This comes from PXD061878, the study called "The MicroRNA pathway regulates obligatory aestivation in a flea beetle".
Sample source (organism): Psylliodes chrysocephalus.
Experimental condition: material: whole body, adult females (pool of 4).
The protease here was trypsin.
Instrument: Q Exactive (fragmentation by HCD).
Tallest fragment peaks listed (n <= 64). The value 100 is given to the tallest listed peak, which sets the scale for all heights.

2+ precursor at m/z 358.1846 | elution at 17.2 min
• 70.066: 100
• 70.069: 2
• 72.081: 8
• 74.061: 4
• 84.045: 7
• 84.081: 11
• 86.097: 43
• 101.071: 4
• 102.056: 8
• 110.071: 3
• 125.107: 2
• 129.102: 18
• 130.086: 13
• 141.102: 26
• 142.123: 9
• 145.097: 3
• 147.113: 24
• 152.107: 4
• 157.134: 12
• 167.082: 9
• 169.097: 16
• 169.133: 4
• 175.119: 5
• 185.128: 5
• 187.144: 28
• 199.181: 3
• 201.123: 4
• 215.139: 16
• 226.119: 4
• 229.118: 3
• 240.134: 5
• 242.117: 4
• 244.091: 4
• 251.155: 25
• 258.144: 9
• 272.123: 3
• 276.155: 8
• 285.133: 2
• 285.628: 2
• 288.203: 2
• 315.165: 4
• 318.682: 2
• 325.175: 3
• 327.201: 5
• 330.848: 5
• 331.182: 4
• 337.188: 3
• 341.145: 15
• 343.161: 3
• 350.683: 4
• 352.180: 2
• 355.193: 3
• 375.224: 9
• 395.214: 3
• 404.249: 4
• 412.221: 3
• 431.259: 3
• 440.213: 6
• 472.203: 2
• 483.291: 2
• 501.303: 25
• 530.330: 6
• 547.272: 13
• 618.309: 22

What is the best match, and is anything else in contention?
PAGDVEK - 99%

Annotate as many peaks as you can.
imm P at 70.066; a(2) at 141.102; y(1) at 147.113; y(6) at 618.309; y(1)-H2O at 129.102; b(2) at 169.097; b(4) at 341.145; y(1)-NH3 at 130.086; y(5) at 547.272; imm K-NH3 at 84.081; y(3) at 375.224; y(2)-H2O at 258.144; y(2) at 276.155; imm V at 72.081; imm E at 102.056; imm E-H2O at 84.045; b(5) at 440.213; b(3) at 226.119; internal AGD at 244.091; internal VE-CO at 201.123; a(5) at 412.221; internal AGDV at 343.161; internal GDV at 272.123; internal VE at 229.118

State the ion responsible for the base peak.
For m/z 70.066, the assignment is imm P: the immonium ion of proline.

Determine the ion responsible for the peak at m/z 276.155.
At m/z 276.155 the ion is y(2), which denotes the last 2 residues (EK), charge 1+.

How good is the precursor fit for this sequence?
That is an error of -0.2 ppm, since the calculated m/z is 358.1847.

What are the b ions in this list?
b2, b3, b4 and b5.